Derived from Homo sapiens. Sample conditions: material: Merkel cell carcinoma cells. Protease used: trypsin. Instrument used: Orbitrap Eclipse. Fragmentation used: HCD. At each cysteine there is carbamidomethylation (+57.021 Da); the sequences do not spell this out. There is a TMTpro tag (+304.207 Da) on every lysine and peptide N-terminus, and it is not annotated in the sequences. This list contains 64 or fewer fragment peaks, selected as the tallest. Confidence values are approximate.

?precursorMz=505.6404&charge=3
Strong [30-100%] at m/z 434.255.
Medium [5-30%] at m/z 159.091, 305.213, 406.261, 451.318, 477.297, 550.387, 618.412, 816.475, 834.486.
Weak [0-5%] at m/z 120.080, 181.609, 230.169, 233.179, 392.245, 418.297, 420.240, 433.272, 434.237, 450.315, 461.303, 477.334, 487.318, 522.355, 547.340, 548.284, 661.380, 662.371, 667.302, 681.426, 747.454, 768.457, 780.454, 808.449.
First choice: SILESMVK
How sure: secure
Error: -2.7 ppm
Bond coverage: 6 of 7
Taxon: Homo sapiens
Observed mass: 1513.899 Da
Labelled peaks:
- 305.21: cleaved tag
- 392.25: b(1)
- 451.32: y(1)
- 477.33: a(2)
- 487.32: b(2)-H2O
- 550.39: y(2)
- 618.41: b(3)
- 681.43: y(3)
- 747.45: b(4)
- 768.46: y(4)
- 816.48: b(5)-H2O
- 834.49: b(5)